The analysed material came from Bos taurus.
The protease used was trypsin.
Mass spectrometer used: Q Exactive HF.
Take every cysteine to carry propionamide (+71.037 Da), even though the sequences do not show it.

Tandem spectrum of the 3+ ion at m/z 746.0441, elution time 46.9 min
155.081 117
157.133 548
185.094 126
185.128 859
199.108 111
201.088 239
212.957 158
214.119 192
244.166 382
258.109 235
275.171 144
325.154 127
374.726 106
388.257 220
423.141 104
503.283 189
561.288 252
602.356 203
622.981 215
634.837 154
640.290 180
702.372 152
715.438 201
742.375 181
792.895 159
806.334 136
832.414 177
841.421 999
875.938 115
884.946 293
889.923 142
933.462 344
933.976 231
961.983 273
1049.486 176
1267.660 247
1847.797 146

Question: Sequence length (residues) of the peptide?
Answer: 22 amino acid residues.

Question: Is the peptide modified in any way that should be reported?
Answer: No, nothing to report.

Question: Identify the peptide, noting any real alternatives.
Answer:
1) IAEGPSPTSEGASEAHLVDLQK [very strong]

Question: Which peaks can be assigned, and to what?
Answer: 155.08 int(GP), 157.13 a2, 185.09 int(PS), 185.13 b2, 199.11 int(PT), 201.09 int(AE), 258.11 int(AEG), 275.17 y2, 388.26 y3, 503.28 y4, 602.36 y5, 715.44 y6, 742.38 y14++, 792.90 y15++, 832.41 y16-H2O++, 841.42 y16++, 875.94 y17-H2O++, 884.95 y17++, 933.46 y18++, 961.98 y19++, 1267.66 y12

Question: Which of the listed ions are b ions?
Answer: b2.